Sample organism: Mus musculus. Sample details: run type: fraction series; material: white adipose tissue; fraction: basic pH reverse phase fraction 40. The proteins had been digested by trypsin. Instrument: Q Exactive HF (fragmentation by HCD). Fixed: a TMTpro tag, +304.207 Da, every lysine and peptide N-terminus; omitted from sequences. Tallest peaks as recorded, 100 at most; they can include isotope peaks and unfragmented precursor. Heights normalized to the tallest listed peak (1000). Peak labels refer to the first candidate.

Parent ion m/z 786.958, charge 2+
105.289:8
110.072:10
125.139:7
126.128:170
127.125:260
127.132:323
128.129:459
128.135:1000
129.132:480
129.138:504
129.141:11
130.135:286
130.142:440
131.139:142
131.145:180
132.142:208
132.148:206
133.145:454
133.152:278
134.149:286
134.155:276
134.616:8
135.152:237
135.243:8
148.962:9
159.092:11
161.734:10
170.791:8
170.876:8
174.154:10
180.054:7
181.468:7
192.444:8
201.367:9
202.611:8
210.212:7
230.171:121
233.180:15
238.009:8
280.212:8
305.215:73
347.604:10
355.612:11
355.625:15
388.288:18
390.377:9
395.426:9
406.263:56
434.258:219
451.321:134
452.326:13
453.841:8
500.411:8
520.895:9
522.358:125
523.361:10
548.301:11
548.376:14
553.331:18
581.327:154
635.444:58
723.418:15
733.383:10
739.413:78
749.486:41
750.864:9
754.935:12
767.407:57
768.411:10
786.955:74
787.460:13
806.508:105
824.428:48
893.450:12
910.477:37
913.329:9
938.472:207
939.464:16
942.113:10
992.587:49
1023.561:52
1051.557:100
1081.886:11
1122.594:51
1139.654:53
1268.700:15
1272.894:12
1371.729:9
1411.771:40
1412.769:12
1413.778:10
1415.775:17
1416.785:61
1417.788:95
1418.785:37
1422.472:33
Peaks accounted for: reporter = 128.14; reporter = 129.14; reporter = 129.13; reporter = 128.13; reporter = 133.15; reporter = 130.14; reporter = 127.13; reporter = 130.14; reporter = 134.15; reporter = 133.15; reporter = 134.16; reporter = 127.13; reporter = 135.15; b(1) = 434.26; reporter = 132.14; b(5) = 938.47; reporter = 132.15; reporter = 131.15; reporter = 126.13; b(2) = 581.33; reporter = 131.14; y(1) = 451.32; y(2) = 522.36; y(5) = 806.51; b(6) = 1051.56; a(3) = 739.41; precursor++ = 786.96; cleaved tag = 305.22; y(3) = 635.44; b(3) = 767.41; a(1) = 406.26; y(7) = 1139.65; a(6) = 1023.56; b(7) = 1122.59; y(6) = 992.59; b(4) = 824.43; y(4) = 749.49; a(5) = 910.48; a(2) = 553.33; y(1) M+1 = 452.33; precursor++ M+1 = 787.46; reporter = 129.14; Imm-W = 159.09; y(2) M+1 = 523.36; b(3) M+1 = 768.41
Proposed peptides:
#1 EFWGNIAK (99%)
Mods: only the fixed ones | Molecular formula: C62[13C]14H115N13[15N]4O18 | Calculated mass: 1571.8957 Da | Bond coverage: 7 of 7 | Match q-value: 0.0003 | Observed mass: 1571.901 Da | Order not shown by the fragments: none